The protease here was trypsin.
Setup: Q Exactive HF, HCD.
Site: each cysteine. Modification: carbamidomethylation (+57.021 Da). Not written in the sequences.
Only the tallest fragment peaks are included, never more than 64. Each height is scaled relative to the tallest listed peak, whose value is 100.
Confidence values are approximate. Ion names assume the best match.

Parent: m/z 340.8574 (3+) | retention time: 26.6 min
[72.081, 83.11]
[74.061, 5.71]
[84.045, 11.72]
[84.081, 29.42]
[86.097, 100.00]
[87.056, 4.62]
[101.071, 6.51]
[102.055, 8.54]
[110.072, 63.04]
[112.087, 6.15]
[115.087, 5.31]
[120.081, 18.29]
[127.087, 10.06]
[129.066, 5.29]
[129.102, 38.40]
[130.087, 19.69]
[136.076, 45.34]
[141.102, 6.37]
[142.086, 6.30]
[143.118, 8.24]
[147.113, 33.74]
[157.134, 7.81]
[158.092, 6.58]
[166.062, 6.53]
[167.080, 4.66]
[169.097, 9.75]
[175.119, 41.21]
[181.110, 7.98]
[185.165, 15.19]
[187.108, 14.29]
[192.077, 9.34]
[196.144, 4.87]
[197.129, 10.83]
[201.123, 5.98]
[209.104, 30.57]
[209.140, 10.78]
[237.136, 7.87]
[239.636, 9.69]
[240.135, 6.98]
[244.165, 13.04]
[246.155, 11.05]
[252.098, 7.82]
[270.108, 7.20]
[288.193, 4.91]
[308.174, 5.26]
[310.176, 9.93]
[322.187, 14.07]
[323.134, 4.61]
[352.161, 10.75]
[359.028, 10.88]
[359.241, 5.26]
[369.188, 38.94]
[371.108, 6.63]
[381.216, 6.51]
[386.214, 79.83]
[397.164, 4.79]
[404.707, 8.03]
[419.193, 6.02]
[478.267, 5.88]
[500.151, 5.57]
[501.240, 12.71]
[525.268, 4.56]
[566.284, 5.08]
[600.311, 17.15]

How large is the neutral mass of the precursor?
1019.550 Da, found by subtracting 1.00728 from the m/z and multiplying the difference by 3.

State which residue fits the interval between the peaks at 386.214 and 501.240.
The gap equals 115.026 and corresponds to aspartate (D), which has a residue mass of 115.027.

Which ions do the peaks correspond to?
{"y1 +R": 175.119, "y3 +PN": 386.214, "y4 +D": 501.240, "y5 +V": 600.311, "y6++ +H": 369.188, "y7++ +A": 404.707, "y1-NH3": 158.092, "a2": 185.165, "AH-CO internal": 181.110, "AH internal": 209.104, "HV-CO internal": 209.140, "HV internal": 237.136, "AHV internal": 308.174, "LAH internal": 322.187, "HVD internal": 352.161, "immonium V": 72.081, "immonium L/I": 86.097, "immonium N": 87.056, "immonium H": 110.072, "immonium R-NH3": 112.087}

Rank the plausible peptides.
VLAHVDPNR, probability 99%